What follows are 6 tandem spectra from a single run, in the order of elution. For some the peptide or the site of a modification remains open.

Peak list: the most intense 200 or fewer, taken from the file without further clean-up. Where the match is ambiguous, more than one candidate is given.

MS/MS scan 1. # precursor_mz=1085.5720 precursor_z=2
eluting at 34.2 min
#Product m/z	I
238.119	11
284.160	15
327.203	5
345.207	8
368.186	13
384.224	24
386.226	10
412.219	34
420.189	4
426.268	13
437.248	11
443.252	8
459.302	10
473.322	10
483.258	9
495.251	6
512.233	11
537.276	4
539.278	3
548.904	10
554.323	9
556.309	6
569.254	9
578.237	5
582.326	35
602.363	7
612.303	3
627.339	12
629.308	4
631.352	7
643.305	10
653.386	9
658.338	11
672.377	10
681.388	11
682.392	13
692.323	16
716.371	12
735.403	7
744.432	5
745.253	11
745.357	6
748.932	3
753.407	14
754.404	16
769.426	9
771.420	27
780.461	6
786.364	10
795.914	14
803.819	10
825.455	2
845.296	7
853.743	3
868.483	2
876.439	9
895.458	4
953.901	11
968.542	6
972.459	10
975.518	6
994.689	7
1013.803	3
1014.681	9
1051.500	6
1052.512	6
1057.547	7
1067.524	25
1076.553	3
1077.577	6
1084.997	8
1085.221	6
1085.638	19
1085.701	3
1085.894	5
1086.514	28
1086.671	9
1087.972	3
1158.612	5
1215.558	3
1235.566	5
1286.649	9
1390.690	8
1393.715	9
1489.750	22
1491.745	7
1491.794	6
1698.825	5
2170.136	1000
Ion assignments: 473.322: y4; 602.363: y5 +E; 1390.690: y13; 1489.750: y14 +V; 412.219: b5; 483.258: b6 +A; 582.326: b7 +V; 681.388: b8 +V; 780.461: b9 +V; 968.542: b11 +ST; 238.119: b3-H2O; 384.224: a5; 1076.553: parent-H2O++; 2170.136: parent
Sequence: GPTGVAVVVSTGEAEDVEAVKR
Confidence: 60%
Other candidates: nothing close

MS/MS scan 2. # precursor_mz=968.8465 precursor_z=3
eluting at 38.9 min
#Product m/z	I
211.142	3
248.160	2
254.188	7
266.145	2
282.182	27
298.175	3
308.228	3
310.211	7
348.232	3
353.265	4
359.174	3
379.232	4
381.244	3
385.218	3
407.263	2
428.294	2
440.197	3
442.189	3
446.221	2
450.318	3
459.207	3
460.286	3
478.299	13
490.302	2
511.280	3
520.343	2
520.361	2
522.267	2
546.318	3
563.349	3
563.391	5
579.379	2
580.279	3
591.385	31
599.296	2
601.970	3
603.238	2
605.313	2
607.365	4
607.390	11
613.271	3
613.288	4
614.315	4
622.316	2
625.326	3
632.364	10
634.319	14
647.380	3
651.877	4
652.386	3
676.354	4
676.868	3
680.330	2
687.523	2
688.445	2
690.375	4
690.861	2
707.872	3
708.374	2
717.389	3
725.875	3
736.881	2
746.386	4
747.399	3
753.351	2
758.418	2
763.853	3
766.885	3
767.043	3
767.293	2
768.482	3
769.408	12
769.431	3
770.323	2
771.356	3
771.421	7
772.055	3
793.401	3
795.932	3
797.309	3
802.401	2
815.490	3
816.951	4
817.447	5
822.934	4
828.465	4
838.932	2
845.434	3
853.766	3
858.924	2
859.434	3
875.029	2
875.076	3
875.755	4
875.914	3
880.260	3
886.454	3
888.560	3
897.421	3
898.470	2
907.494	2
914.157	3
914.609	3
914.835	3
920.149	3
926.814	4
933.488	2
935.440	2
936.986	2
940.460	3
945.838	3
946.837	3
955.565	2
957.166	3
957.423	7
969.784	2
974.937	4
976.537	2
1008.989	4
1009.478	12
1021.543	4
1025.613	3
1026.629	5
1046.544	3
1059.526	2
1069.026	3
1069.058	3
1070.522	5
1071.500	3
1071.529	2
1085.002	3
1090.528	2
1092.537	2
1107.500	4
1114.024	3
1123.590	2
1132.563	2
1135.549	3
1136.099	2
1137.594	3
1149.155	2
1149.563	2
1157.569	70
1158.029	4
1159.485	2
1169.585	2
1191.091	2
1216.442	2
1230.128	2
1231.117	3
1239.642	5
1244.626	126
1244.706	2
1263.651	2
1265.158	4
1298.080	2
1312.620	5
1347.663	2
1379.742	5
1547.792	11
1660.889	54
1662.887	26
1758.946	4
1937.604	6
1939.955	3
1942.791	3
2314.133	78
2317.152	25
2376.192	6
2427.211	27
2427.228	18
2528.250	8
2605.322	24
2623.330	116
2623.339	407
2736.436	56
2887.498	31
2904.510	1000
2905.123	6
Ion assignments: 248.160: y2 +TK; 632.364: y6; 769.431: y7 +H; 385.218: y7++; 1244.626: y11; 707.872: y13++ +GI; 858.924: y16++ +NMG; 940.460: y17++ +Y; 1008.989: y18++ +H; 2314.133: y21 +PTV; 1157.569: y21++; 2427.211: y22 +L; 1263.651: y23++ +V; 2623.330: y24 +P; 2736.436: y25 +I; 282.182: b3 +API; 379.232: b4 +P; 478.299: b5 +V; 591.385: b6 +L; 688.445: b7 +P; 888.560: b9 +TV; 1025.613: b10 +H; 717.389: b13++ +YNM; 1547.792: b15 +GG; 1660.889: b16 +I; 1230.128: b23++; 2605.322: y24-H2O; 460.286: b5-H2O; 736.881: b14-H2O++; 254.188: a3; 563.391: a6; 2904.510: parent; 298.175: internal-PTV; 310.211: internal-IPV; 359.174: internal-MGGI; 407.263: internal-PIPV; 613.271: internal-PTNYH; 708.374: y13++ isotope
Sequence: APIPVLPTVHYNMGGIPTNYHGEVVTK
Confidence: 90%
Other candidates: nothing close

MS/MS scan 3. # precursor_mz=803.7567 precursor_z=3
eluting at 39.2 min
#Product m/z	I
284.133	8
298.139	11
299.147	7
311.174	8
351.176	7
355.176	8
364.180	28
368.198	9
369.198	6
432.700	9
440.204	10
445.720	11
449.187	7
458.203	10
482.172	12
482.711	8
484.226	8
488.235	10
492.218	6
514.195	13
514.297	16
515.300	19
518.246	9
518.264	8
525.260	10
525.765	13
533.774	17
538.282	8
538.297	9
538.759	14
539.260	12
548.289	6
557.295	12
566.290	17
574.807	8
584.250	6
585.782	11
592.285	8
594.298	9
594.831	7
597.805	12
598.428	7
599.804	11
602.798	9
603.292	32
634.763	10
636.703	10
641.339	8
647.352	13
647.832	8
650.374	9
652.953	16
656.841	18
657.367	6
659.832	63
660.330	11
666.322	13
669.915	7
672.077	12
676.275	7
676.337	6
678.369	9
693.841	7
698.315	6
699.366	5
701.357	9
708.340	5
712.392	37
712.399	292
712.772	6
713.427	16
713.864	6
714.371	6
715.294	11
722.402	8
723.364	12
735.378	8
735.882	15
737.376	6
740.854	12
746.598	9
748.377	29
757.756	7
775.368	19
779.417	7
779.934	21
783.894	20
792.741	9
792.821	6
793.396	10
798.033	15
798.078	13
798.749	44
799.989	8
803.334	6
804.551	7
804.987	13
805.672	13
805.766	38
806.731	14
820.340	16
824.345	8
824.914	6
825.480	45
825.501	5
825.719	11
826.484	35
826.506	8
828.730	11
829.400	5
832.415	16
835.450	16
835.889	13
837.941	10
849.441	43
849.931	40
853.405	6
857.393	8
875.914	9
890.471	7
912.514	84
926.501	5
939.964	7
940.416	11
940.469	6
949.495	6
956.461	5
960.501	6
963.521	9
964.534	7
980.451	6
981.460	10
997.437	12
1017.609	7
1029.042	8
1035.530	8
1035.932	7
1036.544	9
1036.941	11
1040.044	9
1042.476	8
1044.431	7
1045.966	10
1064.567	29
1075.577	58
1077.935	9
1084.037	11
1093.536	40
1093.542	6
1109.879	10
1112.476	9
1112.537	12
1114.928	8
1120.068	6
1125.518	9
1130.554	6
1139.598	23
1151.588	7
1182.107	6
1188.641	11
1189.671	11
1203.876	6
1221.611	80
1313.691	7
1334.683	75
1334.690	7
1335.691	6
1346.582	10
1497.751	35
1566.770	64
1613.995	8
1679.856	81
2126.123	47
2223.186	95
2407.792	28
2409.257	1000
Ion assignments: 514.297: y5; 712.399: y7 +PT; 825.480: y8 +L; 912.514: y9 +S; 1075.577: y10 +Y; 538.297: y10++; 594.831: y11++ +L; 963.521: y17++; 2126.123: y19 +AE; 2223.186: y20 +P; 355.176: b3 +WPA; 484.226: b4 +E; 737.376: b6 +RP; 980.451: b8 +DQ; 1093.536: b9 +I; 1221.611: b10 +Q; 1334.683: b11 +L; 1497.751: b12 +Y; 849.441: b14++ +SL; 538.759: b9-NH3++; 602.798: b10-NH3++; 740.854: b12-NH3++; 1566.770: b13-H2O; 783.894: b13-H2O++; 1679.856: b14-H2O; 939.964: b16-NH3++; 798.078: parent-NH3+++; 2409.257: parent; 298.139: internal-PAE; 566.290: internal-PTPNGV; 666.322: internal-PAERPD; 539.260: b9-NH3++ isotope; 826.484: y8 isotope; 940.469: b16-NH3++ isotope; 1335.691: b11 isotope
Sequence: WPAERPDQIQLYSLPTPNGVK
Confidence: 90%
Other candidates: nothing close

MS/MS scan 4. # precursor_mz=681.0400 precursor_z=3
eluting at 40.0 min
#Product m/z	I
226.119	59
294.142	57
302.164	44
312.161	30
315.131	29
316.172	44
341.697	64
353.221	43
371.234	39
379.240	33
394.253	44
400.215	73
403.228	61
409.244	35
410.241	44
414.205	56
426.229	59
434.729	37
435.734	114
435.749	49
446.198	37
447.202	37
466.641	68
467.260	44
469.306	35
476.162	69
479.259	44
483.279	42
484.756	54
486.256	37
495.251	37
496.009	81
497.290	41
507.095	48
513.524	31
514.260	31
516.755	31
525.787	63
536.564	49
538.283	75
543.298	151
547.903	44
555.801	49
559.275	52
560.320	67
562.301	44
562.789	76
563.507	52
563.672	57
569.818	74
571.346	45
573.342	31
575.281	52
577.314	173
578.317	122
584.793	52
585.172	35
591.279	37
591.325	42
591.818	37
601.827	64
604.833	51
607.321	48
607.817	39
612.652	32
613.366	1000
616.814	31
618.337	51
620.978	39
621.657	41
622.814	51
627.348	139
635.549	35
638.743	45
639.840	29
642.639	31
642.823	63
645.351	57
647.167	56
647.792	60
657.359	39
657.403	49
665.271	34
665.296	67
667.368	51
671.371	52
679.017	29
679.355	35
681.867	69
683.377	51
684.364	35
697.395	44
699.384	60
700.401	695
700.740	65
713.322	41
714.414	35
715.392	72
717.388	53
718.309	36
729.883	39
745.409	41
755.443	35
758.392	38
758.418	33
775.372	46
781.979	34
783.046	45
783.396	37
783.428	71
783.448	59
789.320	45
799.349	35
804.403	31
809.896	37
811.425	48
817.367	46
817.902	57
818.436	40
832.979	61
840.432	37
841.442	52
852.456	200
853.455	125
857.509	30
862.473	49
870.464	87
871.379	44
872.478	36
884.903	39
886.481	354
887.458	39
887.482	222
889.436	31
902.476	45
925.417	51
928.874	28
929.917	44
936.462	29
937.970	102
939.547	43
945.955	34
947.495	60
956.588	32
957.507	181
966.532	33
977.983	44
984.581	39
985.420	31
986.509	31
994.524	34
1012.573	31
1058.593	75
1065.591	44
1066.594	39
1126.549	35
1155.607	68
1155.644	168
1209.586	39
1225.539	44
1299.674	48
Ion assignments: 403.228: y4; 613.366: y6 +PL; 700.401: y7 +S; 886.481: y8 +W; 957.507: y9 +A; 479.259: y9++; 657.359: y19+++; 514.260: b5; 627.348: b6 +L; 684.364: b7 +G; 783.428: b8 +V; 870.464: b9 +S; 435.734: b9++; 1155.644: b12 +ITA; 671.371: b13++ +W; 683.377: y7-NH3; 341.697: y7-H2O++; 434.729: y8-H2O++; 577.314: y11-H2O++; 699.384: y14-NH3++; 852.456: b9-H2O; 966.532: b10-NH3; 483.279: b10-H2O++; 569.818: b12-NH3++; 811.425: b16-NH3++; 755.443: a8; 315.131: internal-ADQ; 410.241: internal-PLAQ; 467.260: internal-PLAQG; 853.455: b9-H2O isotope; 887.482: y8 isotope
Sequence: AKADQLGVSITAWSPLAQGK
Confidence: 90%
Other candidates: nothing close

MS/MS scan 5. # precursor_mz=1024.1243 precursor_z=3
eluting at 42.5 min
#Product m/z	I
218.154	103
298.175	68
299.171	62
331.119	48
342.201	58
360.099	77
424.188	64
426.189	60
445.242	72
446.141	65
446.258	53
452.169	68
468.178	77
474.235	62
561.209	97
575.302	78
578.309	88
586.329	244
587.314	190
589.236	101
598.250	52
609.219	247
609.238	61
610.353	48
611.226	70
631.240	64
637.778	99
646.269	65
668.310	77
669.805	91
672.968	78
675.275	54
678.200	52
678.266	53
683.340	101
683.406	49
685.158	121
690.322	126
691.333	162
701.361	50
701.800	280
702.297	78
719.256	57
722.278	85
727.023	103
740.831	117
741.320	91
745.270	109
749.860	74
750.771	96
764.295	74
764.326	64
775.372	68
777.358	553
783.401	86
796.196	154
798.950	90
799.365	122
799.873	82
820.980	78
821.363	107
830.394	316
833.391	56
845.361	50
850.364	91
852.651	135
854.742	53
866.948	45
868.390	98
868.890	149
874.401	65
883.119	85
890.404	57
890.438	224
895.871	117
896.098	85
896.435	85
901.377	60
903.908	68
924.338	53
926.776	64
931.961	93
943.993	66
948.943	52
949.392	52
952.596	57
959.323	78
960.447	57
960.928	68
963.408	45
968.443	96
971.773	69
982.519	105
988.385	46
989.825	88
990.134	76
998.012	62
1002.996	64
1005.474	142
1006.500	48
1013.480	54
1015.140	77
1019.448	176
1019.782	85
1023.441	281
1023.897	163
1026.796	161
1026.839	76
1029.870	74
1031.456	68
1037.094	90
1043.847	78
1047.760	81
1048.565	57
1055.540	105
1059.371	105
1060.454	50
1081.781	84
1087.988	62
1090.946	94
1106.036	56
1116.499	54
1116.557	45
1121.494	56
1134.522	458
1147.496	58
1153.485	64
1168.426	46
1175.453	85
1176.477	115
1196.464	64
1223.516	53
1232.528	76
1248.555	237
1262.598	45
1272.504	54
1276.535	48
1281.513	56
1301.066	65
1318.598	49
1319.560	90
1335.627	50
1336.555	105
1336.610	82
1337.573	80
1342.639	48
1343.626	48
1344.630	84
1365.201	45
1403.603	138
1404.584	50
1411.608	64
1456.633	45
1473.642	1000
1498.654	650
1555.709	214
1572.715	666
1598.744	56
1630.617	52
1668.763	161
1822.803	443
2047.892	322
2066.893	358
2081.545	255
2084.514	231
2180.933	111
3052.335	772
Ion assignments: 218.154: y2 +AK; 446.258: y4 +DL; 575.302: y5 +E; 690.322: y6 +D; 777.358: y7 +S; 890.438: y8 +I; 1005.474: y9 +D; 1134.522: y10 +E; 1248.555: y11 +N; 668.310: y12++ +S; 1498.654: y13 +Y; 799.365: y14++ +V; 1668.763: y15 +A; 342.201: b3 +LLD; 586.329: b5 +ML; 701.361: b6 +D; 830.394: b7 +E; 1060.454: b9 +DD; 1473.642: b13; 1572.715: b14 +V; 1822.803: b16 +YS; 2180.933: b19 +NED; 1116.499: y10-H2O; 740.831: y13-H2O++; 741.320: y13-NH3++; 890.404: y16-NH3++; 683.340: b6-H2O; 1456.633: b13-NH3; 1555.709: b14-NH3; 2047.892: b18-H2O; 299.171: internal-VQA; 799.873: y14++ isotope
Sequence: LLDMLDEDDDVQAVYSNEDISDEDLAK
Confidence: 99%
Other candidates: nothing close

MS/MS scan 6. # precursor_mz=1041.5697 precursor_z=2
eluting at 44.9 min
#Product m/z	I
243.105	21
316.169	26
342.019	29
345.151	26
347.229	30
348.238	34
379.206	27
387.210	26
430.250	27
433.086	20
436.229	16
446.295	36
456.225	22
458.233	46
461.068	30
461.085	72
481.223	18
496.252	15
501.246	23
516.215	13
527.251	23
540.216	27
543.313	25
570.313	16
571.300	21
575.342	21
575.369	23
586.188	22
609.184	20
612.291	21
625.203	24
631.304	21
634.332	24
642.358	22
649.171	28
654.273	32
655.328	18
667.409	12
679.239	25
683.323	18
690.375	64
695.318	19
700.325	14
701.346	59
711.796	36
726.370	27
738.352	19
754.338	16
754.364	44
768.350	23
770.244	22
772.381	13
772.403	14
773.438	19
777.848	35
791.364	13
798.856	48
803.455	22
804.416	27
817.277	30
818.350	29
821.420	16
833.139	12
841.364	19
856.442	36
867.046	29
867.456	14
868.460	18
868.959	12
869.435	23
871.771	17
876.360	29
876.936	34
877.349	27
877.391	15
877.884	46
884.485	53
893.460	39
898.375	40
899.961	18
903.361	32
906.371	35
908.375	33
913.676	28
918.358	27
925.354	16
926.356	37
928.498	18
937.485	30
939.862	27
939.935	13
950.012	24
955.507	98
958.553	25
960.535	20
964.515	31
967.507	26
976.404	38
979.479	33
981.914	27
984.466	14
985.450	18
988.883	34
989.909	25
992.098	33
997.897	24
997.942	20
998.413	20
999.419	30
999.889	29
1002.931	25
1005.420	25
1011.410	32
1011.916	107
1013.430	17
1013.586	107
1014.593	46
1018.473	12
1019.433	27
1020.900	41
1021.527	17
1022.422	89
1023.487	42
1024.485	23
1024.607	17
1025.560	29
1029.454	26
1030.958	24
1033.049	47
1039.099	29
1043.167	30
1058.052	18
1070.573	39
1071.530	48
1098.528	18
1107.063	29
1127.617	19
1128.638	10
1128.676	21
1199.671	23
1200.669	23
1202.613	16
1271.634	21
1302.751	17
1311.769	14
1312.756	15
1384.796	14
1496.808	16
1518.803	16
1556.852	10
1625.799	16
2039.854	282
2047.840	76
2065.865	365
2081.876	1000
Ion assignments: 347.229: y3 +SLK; 446.295: y4 +V; 575.342: y5 +E; 690.375: y6 +D; 803.455: y7 +L; 1013.586: y9 +PL; 1127.617: y10 +N; 1311.769: y12 +IA; 1496.808: y14 +NA; 316.169: b3 +ALM; 387.210: b4 +A; 884.485: b9; 955.507: b10 +A; 683.323: b7-NH3; 754.364: b8-NH3; 867.456: b9-NH3; 937.485: b10-H2O; 1033.049: parent-NH3++; 1014.593: y9 isotope
Sequence: ALMAAQNAIANPLLDEVSLK
Confidence: 90%
Other candidates: nothing close

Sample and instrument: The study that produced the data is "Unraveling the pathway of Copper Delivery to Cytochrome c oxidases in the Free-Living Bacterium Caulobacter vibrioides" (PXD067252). The biological material was derived from Caulobacter vibrioides NA1000. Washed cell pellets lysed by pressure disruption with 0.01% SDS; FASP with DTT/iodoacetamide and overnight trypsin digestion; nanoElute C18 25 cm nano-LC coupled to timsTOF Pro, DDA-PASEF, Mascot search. Conditions of this sample: strain: NA1000; material: whole cells. Protein cleavage by trypsin. Spectra from timsTOF Pro.